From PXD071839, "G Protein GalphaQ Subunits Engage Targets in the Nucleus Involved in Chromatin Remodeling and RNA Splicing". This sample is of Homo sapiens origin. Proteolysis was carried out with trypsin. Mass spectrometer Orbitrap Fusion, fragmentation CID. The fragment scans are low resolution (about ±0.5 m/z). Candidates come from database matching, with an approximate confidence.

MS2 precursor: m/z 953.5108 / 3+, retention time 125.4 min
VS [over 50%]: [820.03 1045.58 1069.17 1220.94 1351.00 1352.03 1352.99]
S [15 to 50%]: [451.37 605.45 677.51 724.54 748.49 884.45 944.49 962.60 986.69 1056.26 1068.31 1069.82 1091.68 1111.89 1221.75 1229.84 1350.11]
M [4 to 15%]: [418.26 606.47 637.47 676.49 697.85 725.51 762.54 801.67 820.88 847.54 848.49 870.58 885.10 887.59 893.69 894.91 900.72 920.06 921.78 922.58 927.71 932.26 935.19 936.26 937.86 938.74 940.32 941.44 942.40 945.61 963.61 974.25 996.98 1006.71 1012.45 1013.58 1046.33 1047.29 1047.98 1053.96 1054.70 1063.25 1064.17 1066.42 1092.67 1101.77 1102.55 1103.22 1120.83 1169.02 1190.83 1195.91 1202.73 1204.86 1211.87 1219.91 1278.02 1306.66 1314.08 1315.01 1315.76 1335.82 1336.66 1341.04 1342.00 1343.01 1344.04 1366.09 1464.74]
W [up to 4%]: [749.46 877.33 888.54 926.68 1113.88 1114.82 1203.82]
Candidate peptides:
  (tmtpro)-ISQDVDK(tmtpro)EDEFGYSWK(tmtpro) (0.99)
Mods: a TMTpro tag on the N-terminus, a TMTpro tag on K7 and a TMTpro tag on K16
Chemical formula: C111[13C]21H199N23[15N]6O40
Monoisotopic mass: 2857.4956 Da
Error: +5.2 ppm
Share of listed intensity explained: 38%
Bonds covered: 14 of 15
From protein: Multiple PDZ domain protein (MPDZ, O75970)
Neutral mass: 2857.511 Da
Order not fixed by the main ion series: S2-Q3
Labelled peaks: 451.37 -> y1; 637.47 -> y2; 724.54 -> y3; 887.59 -> y4; 944.49 -> y5; 1091.68 -> y6; 1335.82 -> y8; 1464.74 -> y9; 1006.71 -> y11++; 1056.26 -> y12++; 1113.88 -> y13++; 418.26 -> b1; 748.49 -> b4; 847.54 -> b5; 962.60 -> b6; 762.54 -> b8++; 820.03 -> b9++; 884.45 -> b10++; 986.69 -> b12++; 1068.31 -> b13++; 1111.89 -> b14++; 1204.86 -> b15++; 870.58 -> y4-NH3; 1202.73 -> y7-H2O; 1047.29 -> y12-H2O++; 1195.91 -> b15-H2O++; 605.45 -> a3; 1220.94 -> y15++ or y7; 725.51 -> y3 13C; 749.46 -> b4 13C; 888.54 -> y4 13C; 963.61 -> b6 13C; 1092.67 -> y6 13C; 1203.82 -> y7-H2O 13C; 1336.66 -> y8 13C